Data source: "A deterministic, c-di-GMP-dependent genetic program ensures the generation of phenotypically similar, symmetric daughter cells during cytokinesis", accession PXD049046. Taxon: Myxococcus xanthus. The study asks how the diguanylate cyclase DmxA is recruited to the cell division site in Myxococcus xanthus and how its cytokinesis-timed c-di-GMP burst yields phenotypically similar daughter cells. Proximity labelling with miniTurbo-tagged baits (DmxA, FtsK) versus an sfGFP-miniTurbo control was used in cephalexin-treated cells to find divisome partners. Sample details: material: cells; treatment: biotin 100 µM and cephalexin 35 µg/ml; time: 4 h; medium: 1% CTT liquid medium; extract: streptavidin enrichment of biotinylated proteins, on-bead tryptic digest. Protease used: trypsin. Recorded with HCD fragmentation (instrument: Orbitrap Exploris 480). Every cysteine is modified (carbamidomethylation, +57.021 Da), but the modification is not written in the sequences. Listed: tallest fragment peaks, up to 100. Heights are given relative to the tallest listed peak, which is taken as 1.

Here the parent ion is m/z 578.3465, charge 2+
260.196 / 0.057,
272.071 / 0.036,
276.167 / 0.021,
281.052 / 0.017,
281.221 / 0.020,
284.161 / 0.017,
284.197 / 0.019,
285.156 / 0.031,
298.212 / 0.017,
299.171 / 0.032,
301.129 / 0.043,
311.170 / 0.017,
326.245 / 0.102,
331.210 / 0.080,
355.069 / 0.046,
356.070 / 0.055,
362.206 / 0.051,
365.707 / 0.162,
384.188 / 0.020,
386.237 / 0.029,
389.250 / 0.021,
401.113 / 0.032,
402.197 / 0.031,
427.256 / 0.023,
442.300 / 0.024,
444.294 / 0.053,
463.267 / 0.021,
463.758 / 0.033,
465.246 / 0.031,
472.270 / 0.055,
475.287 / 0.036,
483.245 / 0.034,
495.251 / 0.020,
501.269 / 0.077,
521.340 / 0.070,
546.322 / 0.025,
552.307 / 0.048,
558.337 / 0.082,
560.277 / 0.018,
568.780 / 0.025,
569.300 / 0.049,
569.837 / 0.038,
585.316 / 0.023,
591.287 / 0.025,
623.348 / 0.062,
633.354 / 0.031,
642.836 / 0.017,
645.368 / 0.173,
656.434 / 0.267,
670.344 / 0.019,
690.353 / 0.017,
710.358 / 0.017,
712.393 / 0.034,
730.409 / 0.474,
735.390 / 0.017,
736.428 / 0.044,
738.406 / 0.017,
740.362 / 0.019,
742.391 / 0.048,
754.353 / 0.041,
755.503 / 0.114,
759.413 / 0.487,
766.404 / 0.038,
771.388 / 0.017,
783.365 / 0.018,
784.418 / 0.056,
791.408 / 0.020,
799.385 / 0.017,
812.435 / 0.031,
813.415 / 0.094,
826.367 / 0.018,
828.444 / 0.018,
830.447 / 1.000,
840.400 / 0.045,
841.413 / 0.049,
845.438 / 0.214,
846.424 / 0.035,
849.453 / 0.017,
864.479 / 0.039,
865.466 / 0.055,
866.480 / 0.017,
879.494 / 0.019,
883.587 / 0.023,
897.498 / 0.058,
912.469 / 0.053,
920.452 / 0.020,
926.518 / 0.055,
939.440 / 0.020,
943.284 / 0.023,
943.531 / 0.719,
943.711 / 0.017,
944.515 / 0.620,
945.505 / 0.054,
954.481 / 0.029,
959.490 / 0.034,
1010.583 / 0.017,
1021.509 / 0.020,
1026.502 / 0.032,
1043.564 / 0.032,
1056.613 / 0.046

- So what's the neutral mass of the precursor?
  1154.678 Da = 2 × (m/z − 1.00728).

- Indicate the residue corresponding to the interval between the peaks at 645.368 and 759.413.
  It works out to 114.045, which fits asparagine (N) (residue mass 114.043).

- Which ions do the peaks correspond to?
  331.210 is y3 +VGR | 444.294 is y4 +L | 558.337 is y5 +N | 645.368 is y6 +S | 759.413 is y7 +N | 830.447 is y8 +A | 943.531 is y9 +I | 472.270 is y9(2+) | 1056.613 is y10 +L | 326.245 is b3 +VLI | 712.393 is b7 | 742.391 is y7-17 | 812.435 is y8-18 | 813.415 is y8-17 | 463.267 is y9-18(2+) | 463.758 is y9-17(2+) | 569.837 is precursor-17(2+) | 298.212 is internal-LIA | 299.171 is internal-IAN

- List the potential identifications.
  VLIANSNLVGR
Confidence in the match: near certain
Likely interfering peptide: DGTKVPVSILK, charge 2, m/z 578.85; its peaks: 260.196 is y2 | 402.197 is b4 | 501.269 is b5 | 656.434 is y6 | 755.503 is y7 | 784.418 is b8 | 897.498 is b9 | 1010.583 is b10